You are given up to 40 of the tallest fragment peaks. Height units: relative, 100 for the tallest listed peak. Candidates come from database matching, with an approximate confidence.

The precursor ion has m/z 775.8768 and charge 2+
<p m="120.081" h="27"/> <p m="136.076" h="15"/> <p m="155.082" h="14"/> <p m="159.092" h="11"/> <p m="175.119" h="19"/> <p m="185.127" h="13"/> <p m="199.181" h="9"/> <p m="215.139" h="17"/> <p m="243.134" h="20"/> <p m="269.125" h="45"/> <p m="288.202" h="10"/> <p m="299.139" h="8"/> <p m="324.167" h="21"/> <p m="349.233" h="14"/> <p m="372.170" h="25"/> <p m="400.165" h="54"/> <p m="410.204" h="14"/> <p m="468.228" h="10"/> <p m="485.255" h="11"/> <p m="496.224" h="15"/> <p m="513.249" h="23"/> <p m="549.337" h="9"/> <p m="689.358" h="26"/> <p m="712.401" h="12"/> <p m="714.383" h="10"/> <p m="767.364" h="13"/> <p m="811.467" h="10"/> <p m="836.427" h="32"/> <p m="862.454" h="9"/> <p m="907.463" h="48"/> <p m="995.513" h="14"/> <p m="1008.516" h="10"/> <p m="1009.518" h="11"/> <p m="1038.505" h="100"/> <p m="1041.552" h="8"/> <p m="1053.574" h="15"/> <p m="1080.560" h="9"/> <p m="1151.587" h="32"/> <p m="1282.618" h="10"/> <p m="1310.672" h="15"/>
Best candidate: PGNMIMAFSNLAER
Confidence: firm
Modifications: none
Calculated monoisotopic mass: 1549.7381 Da
Precursor mass error: +0.6 ppm
Matched intensity: 66%
Backbone bonds with an ion: 8 of 13
Source protein: Ubiquitin conjugation factor E4 A (UBE4A, Q14139)
Position in protein: 957-970
Organism: Homo sapiens
Neutral mass: 1549.739 Da
Order not fixed by the main ion series: P1-G2, S9-E13
Assignments: {"y1": 175.119, "y6": 689.358, "y7": 836.427, "y8": 907.463, "y9": 1038.505, "y10": 1151.587, "y11": 1282.618, "b2": 155.082, "b3": 269.125, "b4": 400.165, "b5": 513.249, "y7-NH3++": 410.204, "b5-NH3": 496.224, "a4": 372.170, "a5": 485.255, "p-NH3++": 767.364, "int LA": 185.127, "immonium F": 120.081}

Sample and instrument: The analysed material came from Homo sapiens. The sample: material: cells; strain: 143B.TK- and its rho0 derivative (mixed); method: SILAC labelling, Q Exactive; silac mix: rho0 cells versus parental 143B.TK- cells. Proteins were proteolysed with trypsin. Note that fragmentation was by HCD.